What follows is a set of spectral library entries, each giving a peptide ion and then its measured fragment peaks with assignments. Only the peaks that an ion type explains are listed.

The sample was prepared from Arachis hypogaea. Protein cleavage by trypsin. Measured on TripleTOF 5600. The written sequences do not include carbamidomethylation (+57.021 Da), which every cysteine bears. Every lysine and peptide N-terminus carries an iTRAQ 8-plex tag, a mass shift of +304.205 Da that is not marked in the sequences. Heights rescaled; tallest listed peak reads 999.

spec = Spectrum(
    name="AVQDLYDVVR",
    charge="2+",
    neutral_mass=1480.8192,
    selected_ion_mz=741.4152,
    peakList={136.076: (77, "Imm-Y"), 175.119: (137, "y1+"), 257.163: (39, "y2-NH3+"), 348.257: (35, "a1+"), 373.251: (51, "y3+"), 376.250: (154, "b1+"), 475.324: (47, "b2+"), 718.398: (105, "b4+"), 747.414: (45, "y6-NH3+"), 764.426: (59, "y6+"), 989.499: (45, "y8-H2O+"), 994.539: (37, "b6+"), 1007.528: (56, "y8+"), 1109.596: (56, "b7+"), 1481.833: (999, "p+")}
)
Posterior probability: 0.99

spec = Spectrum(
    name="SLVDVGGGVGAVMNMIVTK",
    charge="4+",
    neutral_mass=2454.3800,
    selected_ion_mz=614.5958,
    peakList={104.054: (142, "Imm-M"), 228.133: (119, "int. VGA"), 374.243: (144, "y4-NH3++"), 392.242: (342, "b1+"), 451.324: (404, "y1+"), 477.335: (134, "a2+"), 487.316: (157, "b2-H2O+"), 505.310: (275, "y6++"), 505.332: (432, "b2+"), 604.386: (270, "b3+"), 651.430: (447, "y3+"), 719.423: (999, "b4+"), 764.505: (144, "y4+"), 818.480: (128, "b5+"), 875.529: (104, "b6+"), 895.563: (78, "y5+"), 989.544: (262, "b8+"), 1216.689: (133, "b11+")}
)
Posterior probability: 0.99

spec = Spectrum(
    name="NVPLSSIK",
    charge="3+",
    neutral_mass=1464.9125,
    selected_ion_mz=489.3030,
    peakList={305.212: (70, "tag ion"), 391.262: (38, "a1+"), 419.254: (999, "b1+"), 451.316: (348, "y1+"), 518.320: (750, "b2+"), 564.412: (48, "y2+"), 615.368: (30, "b3+"), 651.437: (71, "y3+"), 738.473: (68, "y4+"), 815.496: (22, "b5+"), 851.552: (24, "y5+"), 884.505: (60, "b6-H2O+"), 902.515: (21, "b6+"), 948.600: (16, "y6+")}
)
Posterior probability: 0.99

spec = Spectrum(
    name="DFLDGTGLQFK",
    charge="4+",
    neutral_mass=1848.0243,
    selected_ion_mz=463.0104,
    peakList={171.112: (26, "int. GL"), 305.211: (111, "tag ion"), 420.238: (999, "b1+"), 451.319: (271, "y1+"), 539.315: (125, "a2+"), 567.307: (416, "b2+"), 598.380: (187, "y2+"), 680.397: (53, "b3+"), 708.431: (39, "y3-H2O+"), 709.416: (64, "y3-NH3+"), 726.453: (48, "y3+"), 795.420: (67, "b4+"), 852.432: (27, "b5+"), 992.496: (19, "b7-H2O+"), 1010.496: (40, "b7+")}
)
Posterior probability: 0.99